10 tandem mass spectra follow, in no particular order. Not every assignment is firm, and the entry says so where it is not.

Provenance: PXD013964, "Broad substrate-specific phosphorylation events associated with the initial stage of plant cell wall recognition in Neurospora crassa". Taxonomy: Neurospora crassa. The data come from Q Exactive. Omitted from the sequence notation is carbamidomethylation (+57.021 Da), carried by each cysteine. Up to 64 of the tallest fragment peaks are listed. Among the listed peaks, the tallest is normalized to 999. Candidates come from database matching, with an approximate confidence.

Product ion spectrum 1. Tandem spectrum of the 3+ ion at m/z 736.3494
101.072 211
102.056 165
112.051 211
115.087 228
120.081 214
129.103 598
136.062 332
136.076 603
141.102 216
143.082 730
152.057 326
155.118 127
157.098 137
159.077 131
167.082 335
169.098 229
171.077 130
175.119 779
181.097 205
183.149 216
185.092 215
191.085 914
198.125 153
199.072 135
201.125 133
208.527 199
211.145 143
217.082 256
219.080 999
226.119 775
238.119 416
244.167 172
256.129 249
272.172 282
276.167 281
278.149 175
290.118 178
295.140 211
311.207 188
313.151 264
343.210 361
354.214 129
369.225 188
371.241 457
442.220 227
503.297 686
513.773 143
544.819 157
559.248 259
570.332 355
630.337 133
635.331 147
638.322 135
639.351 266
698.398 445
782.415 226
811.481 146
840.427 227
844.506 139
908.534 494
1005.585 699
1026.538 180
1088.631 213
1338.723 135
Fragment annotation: -
Match: unidentified
Neutral mass: 2206.026 Da

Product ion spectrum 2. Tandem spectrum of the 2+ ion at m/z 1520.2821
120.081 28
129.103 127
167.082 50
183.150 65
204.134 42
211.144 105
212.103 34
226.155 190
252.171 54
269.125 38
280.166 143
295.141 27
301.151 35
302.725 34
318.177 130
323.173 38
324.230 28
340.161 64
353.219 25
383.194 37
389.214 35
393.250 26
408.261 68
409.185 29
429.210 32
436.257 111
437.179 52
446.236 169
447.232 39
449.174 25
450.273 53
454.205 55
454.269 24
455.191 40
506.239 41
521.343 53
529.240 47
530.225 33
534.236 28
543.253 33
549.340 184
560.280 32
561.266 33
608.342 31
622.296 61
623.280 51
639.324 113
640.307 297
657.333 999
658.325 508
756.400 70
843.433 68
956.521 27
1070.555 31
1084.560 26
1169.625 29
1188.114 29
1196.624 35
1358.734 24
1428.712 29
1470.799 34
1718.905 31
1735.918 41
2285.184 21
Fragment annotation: 204.134 y2 +GK | 318.177 y3 +N | 389.214 y4 +A | 446.236 y5 +G | 560.280 y6 +N | 657.333 y7 +P | 756.400 y8 +V | 843.433 y9 +S | 956.521 y10 +L | 1070.555 y11 +N | 1169.625 y12 +V | 1428.712 y15 +SGD | 1196.624 y24++ | 534.236 b5 | 301.151 y3-NH3 | 429.210 y5-NH3 | 543.253 y6-NH3 | 640.307 y7-NH3 | 1188.114 y24-NH3++ | 323.173 b4-H3PO4 | 436.257 b5-H3PO4 | 549.340 b6-H3PO4 | 129.103 a2 | 506.239 a5 | 1470.799 prec-H3PO4++ | 183.150 int. PI-CO | 211.144 int. PI | 212.103 int. PN | 226.155 int. PK | 269.125 int. PNG | 324.230 int. PII | 340.161 int. PNGA | 383.194 int. PVAD | 454.205 int. PNGAN | 608.342 int. PKPVAD | 447.232 y5 iso1 | 658.325 y7 iso1
Match: VGS(+79.97)PIIPKPVADKEVSGDVNLSVPNGANGK with an M+1 precursor (confidence 98%)
Modified residues: phosphorylation on S3 | Calculated monoisotopic mass: 3037.5485 Da | Cleavages seen: 14 of 29 | Neutral mass: 3038.550 Da (M+1 peak)

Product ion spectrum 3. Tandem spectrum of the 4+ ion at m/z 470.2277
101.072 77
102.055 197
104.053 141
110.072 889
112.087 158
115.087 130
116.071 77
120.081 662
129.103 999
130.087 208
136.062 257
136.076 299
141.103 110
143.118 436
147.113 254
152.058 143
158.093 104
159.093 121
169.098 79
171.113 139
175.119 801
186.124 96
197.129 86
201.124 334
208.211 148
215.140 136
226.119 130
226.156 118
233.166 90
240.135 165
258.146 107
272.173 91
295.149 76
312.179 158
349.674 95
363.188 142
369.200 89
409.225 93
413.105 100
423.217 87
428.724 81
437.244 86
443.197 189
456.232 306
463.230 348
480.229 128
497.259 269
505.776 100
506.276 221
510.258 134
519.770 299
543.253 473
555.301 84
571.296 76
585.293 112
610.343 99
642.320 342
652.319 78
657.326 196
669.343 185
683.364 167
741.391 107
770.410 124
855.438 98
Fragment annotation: 175.119 y1 +R | 312.179 y2 +H | 497.259 y4 +GQ | 610.343 y5 +L | 158.093 y1-NH3 | 295.149 y2-NH3 | 480.229 y4-NH3 | 463.230 b8-H3PO4++ | 519.770 b9-H3PO4++ | 215.140 a2 | 101.072 imm. Q | 102.055 imm. E | 104.053 imm. M | 110.072 imm. H | 112.087 imm. R-NH3
Match: LEADRRDS(+79.97)LMLGQHR with an M+1 precursor (confidence 99%)
Modified residues: phosphorylation on S8 | Calculated monoisotopic mass: 1875.8775 Da | Cleavages seen: 4 of 14 | Neutral mass: 1876.882 Da (M+1 peak)

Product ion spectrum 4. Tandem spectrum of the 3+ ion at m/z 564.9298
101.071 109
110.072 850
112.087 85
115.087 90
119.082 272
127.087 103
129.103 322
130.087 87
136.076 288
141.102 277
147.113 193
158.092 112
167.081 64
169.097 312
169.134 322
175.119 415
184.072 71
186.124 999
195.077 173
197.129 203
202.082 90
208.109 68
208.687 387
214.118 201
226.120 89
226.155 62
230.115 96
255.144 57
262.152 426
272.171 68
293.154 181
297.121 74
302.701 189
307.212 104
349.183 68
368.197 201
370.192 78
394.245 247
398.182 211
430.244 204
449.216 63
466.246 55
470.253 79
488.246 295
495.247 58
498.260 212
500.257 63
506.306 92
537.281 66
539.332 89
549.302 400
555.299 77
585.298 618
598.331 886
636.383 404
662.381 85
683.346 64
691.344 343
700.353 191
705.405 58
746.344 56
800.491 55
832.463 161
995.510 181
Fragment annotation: 175.119 y1 +R | 262.152 y2 +S | 430.244 y4 +PA | 598.331 y6 +PA | 368.197 y7++ +H | 995.510 y9 +PY | 498.260 y9++ | 230.115 b2 +TQ | 158.092 y1-NH3 | 683.346 y13-H3PO4++ | 398.182 int. PYH | 101.071 imm. Q | 110.072 imm. H | 112.087 imm. R-NH3 | 136.076 imm. Y
Match: TQS(+79.97)TSLPYHPAPASR (confidence 65%); else TQST(+79.97)SLPYHPAPASR (confidence 20%); else TQSTS(+79.97)LPYHPAPASR (confidence 10%)
Neutral mass: 1691.768 Da

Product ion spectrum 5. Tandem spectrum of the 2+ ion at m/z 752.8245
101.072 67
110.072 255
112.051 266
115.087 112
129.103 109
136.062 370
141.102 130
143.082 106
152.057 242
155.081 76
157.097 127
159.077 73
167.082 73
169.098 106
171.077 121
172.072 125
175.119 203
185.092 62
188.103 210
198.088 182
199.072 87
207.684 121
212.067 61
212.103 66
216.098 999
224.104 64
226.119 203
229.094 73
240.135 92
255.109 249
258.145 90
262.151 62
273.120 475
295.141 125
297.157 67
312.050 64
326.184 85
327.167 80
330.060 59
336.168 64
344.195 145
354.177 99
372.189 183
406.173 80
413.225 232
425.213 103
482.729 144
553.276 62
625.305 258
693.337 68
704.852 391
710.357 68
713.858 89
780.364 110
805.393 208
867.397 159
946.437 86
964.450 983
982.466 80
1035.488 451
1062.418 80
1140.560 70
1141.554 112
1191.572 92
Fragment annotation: 175.119 y1 +R | 262.151 y2 +S | 425.213 y3 +Y | 553.276 y4 +Q | 1062.418 y9 | 216.098 b2 +NT | 273.120 b3 +G | 372.189 b4 +V | 693.337 y6-H3PO4 | 780.364 y7-H3PO4 | 867.397 y8-H3PO4 | 964.450 y9-H3PO4 | 482.729 y9-H3PO4++ | 1035.488 y10-H3PO4 | 1191.572 y12-H3PO4 | 198.088 b2-H2O | 199.072 b2-NH3 | 255.109 b3-H2O | 354.177 b4-H2O | 982.466 b11-H3PO4 | 188.103 a2 | 344.195 a4 | 129.103 int. GV-CO | 141.102 int. AP-CO | 157.097 int. GV | 159.077 int. TG | 167.082 int. PS-H2O | 169.098 int. AP | 185.092 int. PS | 240.135 int. TGV-H2O | 258.145 int. TGV | 101.072 imm. Q
Match: NTGVAPSSAS(+79.97)QYSR (confidence 80%); else NTGVAPSS(+79.97)ASQYSR (confidence 15%)
Neutral mass: 1503.634 Da

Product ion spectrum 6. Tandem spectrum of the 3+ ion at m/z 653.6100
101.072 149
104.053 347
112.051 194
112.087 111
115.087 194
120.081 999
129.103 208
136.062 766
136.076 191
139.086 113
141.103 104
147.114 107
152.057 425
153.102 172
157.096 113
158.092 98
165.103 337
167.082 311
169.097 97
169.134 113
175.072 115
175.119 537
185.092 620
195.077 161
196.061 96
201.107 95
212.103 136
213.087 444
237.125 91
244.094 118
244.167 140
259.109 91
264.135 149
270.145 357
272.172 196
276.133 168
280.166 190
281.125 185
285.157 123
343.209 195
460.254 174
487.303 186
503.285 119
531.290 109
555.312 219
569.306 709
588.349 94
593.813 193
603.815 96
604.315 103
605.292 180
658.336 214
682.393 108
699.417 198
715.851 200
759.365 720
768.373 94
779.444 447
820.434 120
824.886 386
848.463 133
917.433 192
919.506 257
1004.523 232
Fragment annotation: 175.119 y1 +R | 213.087 b2 +DP | 158.092 y1-NH3 | 531.290 y5-H3PO4 | 917.433 y9-H3PO4 | 593.813 y11-H3PO4++ | 658.336 y12-H3PO4++ | 715.851 y13-H3PO4++ | 759.365 y14-H3PO4++ | 824.886 y15-H3PO4++ | 195.077 b2-H2O | 185.092 a2 | 104.053 imm. M | 112.087 imm. R-NH3
Match: DPMSDEIRPSSDS(+79.97)VTSR (confidence 60%); else DPMSDEIRPSSDSVTS(+79.97)R (confidence 15%); else DPMSDEIRPSS(+79.97)DSVTSR (confidence 10%); else DPMSDEIRPSSDSVT(+79.97)SR (confidence 10%)
Neutral mass: 1957.808 Da

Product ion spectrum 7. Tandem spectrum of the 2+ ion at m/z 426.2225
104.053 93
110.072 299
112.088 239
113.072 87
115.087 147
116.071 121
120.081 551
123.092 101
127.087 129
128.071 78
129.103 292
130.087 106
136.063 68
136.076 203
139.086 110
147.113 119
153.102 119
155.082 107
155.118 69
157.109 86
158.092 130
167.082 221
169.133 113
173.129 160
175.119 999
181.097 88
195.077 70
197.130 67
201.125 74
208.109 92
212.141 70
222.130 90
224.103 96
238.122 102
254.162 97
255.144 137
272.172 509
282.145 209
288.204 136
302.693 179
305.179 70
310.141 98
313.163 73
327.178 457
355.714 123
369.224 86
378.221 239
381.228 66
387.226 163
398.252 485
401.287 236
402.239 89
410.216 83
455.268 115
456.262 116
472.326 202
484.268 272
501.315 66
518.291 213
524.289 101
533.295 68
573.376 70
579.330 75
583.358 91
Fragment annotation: 175.119 y1 +R | 288.204 y2 +L | 401.287 y3 +L | 472.326 y4 +A | 573.376 y5 +T | 157.109 y1-H2O | 158.092 y1-NH3 | 181.097 b2-H3PO4 | 282.145 b3-H3PO4 | 112.088 imm. R-NH3
Match: T(+79.97)PTALLR (confidence 99%)
Modified residues: phosphorylation on T1 | Calculated monoisotopic mass: 850.4314 Da | Cleavages seen: 5 of 6 | Neutral mass: 850.430 Da

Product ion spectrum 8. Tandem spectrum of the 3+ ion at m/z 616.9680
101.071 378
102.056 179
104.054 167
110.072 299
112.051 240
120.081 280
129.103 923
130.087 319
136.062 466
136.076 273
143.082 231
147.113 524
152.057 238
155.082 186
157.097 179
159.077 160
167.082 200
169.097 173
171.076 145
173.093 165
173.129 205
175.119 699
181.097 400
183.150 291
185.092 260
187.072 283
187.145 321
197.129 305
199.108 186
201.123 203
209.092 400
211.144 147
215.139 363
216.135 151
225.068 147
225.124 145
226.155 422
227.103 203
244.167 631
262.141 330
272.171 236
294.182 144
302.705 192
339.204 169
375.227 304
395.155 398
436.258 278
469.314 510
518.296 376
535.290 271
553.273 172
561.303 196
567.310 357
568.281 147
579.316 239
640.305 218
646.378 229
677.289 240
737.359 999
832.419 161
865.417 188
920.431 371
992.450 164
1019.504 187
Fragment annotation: -
Match: unidentified
Neutral mass: 1847.882 Da

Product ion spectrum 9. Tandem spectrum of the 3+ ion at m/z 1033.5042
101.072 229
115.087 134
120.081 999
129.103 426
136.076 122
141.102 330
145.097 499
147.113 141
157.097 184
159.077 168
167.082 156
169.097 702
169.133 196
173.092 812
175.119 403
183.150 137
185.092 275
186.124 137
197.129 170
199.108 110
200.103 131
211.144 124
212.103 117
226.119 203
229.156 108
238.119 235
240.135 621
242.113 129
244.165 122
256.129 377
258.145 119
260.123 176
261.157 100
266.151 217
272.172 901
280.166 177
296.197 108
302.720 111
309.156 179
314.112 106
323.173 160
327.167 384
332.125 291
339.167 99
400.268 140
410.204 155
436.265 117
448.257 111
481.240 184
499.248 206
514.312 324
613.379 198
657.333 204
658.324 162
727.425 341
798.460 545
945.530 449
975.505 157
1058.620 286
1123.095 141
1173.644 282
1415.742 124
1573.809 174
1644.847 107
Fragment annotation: 175.119 y1 +R | 272.172 y2 +P | 400.268 y3 +K | 514.312 y4 +N | 613.379 y5 +V | 727.425 y6 +N | 798.460 y7 +A | 945.530 y8 +F | 1058.620 y9 +L | 1173.644 y10 +D | 1415.742 y12 +NQ | 1573.809 y14 +GT | 1644.847 y15 +A | 975.505 y18++ +ASF | 1123.095 y21++ +PVV | 173.092 b2 +TA | 260.123 b3 +S | 499.248 b6 +PAA | 242.113 b3-H2O | 339.167 b4-H2O | 410.204 b5-H2O | 481.240 b6-H2O | 145.097 a2 | 141.102 int. PA-CO | 157.097 int. SP-CO | 159.077 int. AS | 167.082 int. SP-H2O | 169.097 int. PA | 169.133 int. PV-CO | 185.092 int. SP | 197.129 int. PV | 238.119 int. ASP-H2O | 240.135 int. PAA | 256.129 int. ASP | 258.145 int. VAS | 261.157 int. LF | 296.197 int. PVV | 327.167 int. ASPA | 101.072 imm. Q | 120.081 imm. F
Match: TASPAASTS(+79.97)PVVASFAGTNQDLFANVNKPR (confidence 80%); else TASPAAST(+79.97)SPVVASFAGTNQDLFANVNKPR (confidence 10%); else TASPAAS(+79.97)TSPVVASFAGTNQDLFANVNKPR (confidence 10%)
Neutral mass: 3097.491 Da

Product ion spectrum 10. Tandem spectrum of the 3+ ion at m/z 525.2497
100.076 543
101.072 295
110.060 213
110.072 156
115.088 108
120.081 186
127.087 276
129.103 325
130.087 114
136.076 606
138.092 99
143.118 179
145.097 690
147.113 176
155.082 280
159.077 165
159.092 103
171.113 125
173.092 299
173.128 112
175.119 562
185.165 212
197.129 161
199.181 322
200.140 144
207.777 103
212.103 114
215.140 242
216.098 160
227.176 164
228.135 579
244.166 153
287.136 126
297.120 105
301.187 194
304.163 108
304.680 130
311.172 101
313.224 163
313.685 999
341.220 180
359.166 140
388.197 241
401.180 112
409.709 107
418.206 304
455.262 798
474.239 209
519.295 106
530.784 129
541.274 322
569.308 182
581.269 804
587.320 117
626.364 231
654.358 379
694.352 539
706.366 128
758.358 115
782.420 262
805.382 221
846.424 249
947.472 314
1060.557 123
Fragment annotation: 175.119 y1 +R | 304.163 y2 +E | 418.206 y3 +N | 581.269 y4 +Y | 694.352 y5 +I | 359.166 b3 +DSR | 287.136 y2-NH3 | 401.180 y3-NH3 | 805.382 y6-NH3 | 541.274 b5-H3PO4 | 654.358 b6-H3PO4 | 782.420 b7-H3PO4 | 101.072 imm. Q | 136.076 imm. Y
Match: DSRLS(+79.97)IQIYNER (confidence 95%)
Modified residues: phosphorylation on S5 | Calculated monoisotopic mass: 1572.7297 Da | Cleavages seen: 6 of 11 | Neutral mass: 1572.727 Da